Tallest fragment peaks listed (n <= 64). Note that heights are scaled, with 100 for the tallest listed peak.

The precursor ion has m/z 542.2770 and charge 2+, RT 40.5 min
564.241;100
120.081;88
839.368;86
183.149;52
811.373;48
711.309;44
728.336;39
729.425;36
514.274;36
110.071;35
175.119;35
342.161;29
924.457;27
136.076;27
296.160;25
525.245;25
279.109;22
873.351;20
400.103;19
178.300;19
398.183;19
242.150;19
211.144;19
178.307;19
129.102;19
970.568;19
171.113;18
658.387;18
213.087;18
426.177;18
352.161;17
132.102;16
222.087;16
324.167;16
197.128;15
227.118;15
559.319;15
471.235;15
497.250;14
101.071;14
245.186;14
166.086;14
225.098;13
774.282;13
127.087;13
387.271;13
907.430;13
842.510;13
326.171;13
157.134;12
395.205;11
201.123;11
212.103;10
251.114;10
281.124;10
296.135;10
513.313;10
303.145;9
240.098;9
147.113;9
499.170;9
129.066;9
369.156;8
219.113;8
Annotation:
101.071	imm. Q
120.081	imm. F
132.102	y(1)
136.076	imm. Y
245.186	y(2)
303.145	b(2)-NH3
564.241	b(4)
711.309	b(5)
811.373	a(6)
839.368	b(6)
Top hit: YREDFQLL
Confidence in the match: 0.95
Mods: none
Formula: C50H74N12O15
Calculated mass: 1082.5397 Da
Precursor mass error: -0.2 ppm
Share of listed intensity explained: 32%
Bonds covered: 4 of 7
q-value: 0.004
Stretches of unproven order: Y1-D4

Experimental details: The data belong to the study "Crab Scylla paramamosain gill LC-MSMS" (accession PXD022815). Material from Scylla paramamosain was analysed. Cleaved with trypsin. Fragmentation was carried out by HCD, with Orbitrap Fusion Lumos as the instrument.